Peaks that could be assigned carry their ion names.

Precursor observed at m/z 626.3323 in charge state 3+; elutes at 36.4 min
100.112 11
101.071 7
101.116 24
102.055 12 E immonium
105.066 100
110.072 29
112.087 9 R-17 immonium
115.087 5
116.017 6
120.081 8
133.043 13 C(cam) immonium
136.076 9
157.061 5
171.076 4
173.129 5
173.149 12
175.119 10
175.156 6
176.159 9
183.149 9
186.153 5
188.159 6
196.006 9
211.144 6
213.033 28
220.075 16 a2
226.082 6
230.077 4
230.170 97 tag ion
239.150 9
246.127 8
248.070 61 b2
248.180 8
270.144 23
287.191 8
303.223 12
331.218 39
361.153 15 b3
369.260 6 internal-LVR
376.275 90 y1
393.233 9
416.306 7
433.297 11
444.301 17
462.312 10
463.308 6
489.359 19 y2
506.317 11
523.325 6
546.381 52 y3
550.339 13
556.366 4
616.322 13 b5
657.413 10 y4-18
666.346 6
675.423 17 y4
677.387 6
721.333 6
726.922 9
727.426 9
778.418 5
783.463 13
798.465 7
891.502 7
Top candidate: SC(+57.02)LVRPLM(+15.99)NDEGLK(+229.16), 75%; else SC(+57.02)LVRP(+15.99)LMNDEGLK(+229.16), 20%
The site of the modification is ambiguous.
Protein: Aldehyde dehydrogenase, dimeric NADP-preferring (ALDH3A1, P30838)
Residues: 427-440
Organism: Homo sapiens

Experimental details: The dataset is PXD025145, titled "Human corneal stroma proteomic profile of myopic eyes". The analysed material came from Homo sapiens. The sample: run type: fraction series; material: corneal stroma tissue (surgical lenticule); clinical group: myopia; tmt channels: low myopia (3 pools) and high myopia (3 pools); fraction: fraction 5. The digestion used trypsin. Run on Q Exactive, fragmented with HCD.